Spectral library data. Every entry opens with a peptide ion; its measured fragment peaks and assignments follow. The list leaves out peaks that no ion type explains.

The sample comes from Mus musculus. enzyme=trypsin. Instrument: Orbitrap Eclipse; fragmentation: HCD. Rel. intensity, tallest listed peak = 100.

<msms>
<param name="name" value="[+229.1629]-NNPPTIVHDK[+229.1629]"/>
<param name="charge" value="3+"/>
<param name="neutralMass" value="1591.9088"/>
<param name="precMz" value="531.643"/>
<Mz>110.07 230.17 237.13 253.09 278.15 296.16 314.68 316.22 344.21 376.28 409.24 430.26 441.23 458.26 491.30 555.31 628.36 725.41 727.43 735.40 753.41 838.50 848.48 866.49</Mz>
<rel>30 42 3 7 4 5 19 4 20 50 3 18 5 100 47 13 30 9 9 16 29 7 3 9</rel>
<assignment>"Imm-H" "intact tag" "internal VH" "internal HD" "internal PPT-H2O" "internal PPT" "y3++" "a1+" "b1+" "y1+" "internal PPTI" "a2+" "b2-NH3+" "b2+" "y2+" "b3+" "y3+" "a5+" "y4+" "b5-H2O+" "b5+" "a6+" "b6-H2O+" "b6+"</assignment>
</msms>
Confidence in the match: confident

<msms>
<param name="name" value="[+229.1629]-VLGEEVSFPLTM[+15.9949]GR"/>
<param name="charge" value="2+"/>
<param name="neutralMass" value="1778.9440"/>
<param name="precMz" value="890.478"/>
<Mz>120.08 175.12 230.17 232.14 301.24 312.19 329.24 442.32 626.36 628.39 757.43 856.50 860.46 925.52 943.53 1072.59 1073.59 1274.64</Mz>
<rel>14 14 100 8 31 6 35 15 8 12 20 11 8 8 15 6 7 6</rel>
<assignment>"Imm-F" "y1+" "intact tag" "y2+" "a1+" "internal PLT" "b1+" "b2+" "y6-CH4SO+" "b4+" "b5+" "b6+" "y8-CH4SO+" "b7-H2O+" "b7+" "b8-H2O+" "b8-H2O+ 13C" "y12-CH4SO+"</assignment>
</msms>
Confidence in the match: confident